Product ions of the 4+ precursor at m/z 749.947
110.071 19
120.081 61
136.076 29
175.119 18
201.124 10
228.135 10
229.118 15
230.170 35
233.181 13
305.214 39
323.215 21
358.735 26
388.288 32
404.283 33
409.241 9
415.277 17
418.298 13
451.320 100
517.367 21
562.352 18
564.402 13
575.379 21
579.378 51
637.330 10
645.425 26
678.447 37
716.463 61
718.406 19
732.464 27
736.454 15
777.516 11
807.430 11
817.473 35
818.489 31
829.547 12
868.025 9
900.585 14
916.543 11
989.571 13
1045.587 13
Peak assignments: 451.320 -> y1; 579.378 -> y2; 678.447 -> y3; 777.516 -> y4; 404.283 -> b1; 517.367 -> b2; 645.425 -> b3; 716.463 -> b4; 829.547 -> b5; 900.585 -> b6; 732.464 -> b8^2; 818.489 -> b10^2; 868.025 -> b11^2; 989.571 -> b13^2; 562.352 -> y2-NH3; 201.124 -> internal-VE-CO; 228.135 -> internal-NI; 229.118 -> internal-VE; 305.214 -> whole tag
Ranked matches:
1. (+304.21)-VIQALAMK(+304.21)GDVENIEVVQK(+304.21) | 99%
Modifications: a TMTpro tag on the N-terminus, a TMTpro tag on K8 and a TMTpro tag on K19
Share of listed intensity explained: 55%
Protein match: Leucine-rich PPR motif-containing protein, mitochondrial (LRPPRC, P42704)
Position in protein: 1145-1163
Protein's organism: Homo sapiens
Precursor neutral mass: 2995.759 Da
Order not shown by the fragments: M7-K8, G9-D10, E12-N13, I14-E15

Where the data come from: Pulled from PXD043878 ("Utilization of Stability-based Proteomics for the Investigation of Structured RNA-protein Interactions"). The sample was sourced from Homo sapiens. Recorded for this sample: strain: LNCaP; material: nuclear lysate. Protease used: trypsin. Instrument and fragmentation method: Orbitrap Exploris 480, HCD.